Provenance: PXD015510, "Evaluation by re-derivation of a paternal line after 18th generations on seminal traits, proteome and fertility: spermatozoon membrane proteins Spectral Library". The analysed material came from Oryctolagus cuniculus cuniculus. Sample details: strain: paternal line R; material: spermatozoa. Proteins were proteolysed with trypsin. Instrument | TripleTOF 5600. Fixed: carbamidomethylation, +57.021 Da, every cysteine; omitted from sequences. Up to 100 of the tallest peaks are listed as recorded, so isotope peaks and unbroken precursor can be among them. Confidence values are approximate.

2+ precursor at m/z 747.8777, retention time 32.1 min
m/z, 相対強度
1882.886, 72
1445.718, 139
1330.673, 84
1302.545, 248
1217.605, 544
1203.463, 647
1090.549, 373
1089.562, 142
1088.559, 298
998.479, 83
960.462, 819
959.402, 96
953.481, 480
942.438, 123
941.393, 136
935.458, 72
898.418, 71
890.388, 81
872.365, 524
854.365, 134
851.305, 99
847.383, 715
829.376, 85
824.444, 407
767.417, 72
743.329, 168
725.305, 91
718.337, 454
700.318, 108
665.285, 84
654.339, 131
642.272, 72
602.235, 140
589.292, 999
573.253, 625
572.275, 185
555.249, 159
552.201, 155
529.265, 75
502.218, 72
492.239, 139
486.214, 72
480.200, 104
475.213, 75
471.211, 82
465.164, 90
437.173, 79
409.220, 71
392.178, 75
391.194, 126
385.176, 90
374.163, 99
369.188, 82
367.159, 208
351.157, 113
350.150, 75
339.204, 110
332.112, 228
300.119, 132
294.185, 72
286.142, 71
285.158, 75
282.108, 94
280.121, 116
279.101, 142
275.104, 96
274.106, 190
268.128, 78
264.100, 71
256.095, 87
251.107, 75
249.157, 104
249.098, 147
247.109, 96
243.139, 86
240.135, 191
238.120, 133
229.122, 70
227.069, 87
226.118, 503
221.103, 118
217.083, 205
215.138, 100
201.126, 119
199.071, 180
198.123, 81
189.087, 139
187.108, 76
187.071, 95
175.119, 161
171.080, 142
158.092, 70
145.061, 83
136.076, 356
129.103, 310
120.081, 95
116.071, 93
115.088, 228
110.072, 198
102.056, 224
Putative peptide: IYQHEGINAFFR
Confidence: good, 90%
Error: -0.5 ppm | Intensity explained: 15% | Backbone bonds with an ion: 6 of 11 | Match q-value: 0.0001 | Source protein: ADP/ATP translocase (SLC25A31, G1T9T8) | Position in protein: 275-286 | Order not fixed by the main ion series: I1-Q3, N8-F11
Peaks accounted for:
102.06 immonium E
110.07 immonium H
120.08 immonium F
136.08 immonium Y
158.09 y1-NH3
175.12 y1
249.16 a2
654.34 y5
767.42 y6
824.44 y7
935.46 y8-H2O
953.48 y8
1090.55 y9